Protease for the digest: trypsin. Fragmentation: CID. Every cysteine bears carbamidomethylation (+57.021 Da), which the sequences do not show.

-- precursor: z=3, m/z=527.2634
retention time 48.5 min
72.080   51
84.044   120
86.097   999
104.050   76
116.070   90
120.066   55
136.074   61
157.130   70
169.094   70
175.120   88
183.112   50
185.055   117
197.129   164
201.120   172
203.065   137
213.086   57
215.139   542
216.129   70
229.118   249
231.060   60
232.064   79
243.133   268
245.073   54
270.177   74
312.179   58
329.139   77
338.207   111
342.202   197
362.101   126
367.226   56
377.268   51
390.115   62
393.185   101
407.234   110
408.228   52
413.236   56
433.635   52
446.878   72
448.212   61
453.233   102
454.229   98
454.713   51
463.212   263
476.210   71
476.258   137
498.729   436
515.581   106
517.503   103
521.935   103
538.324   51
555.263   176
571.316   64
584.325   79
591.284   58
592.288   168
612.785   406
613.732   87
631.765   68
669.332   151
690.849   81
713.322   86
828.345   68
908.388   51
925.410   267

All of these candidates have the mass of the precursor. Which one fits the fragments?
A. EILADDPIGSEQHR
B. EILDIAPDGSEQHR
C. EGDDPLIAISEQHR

Selected: B, EILDIAPDGSEQHR.

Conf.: 99%
Assigned peaks: imm(L/I) = 86.097, a2 = 215.139, y9++ = 498.729, y11++ = 612.785, b2 = 243.133, y8 = 925.410, y8++ = 463.212, int LD = 229.118, int ILD = 342.202, y10++ = 555.263, y12++ = 669.332, imm(E-H2O) = 84.044, b3-H2O = 338.207, b4-H2O = 453.233, y1 = 175.120, y6 = 713.322, b5 = 584.325, y7 = 828.345, y2 = 312.179, int PD = 213.086, int LDIA = 413.236, y8-NH3 = 908.388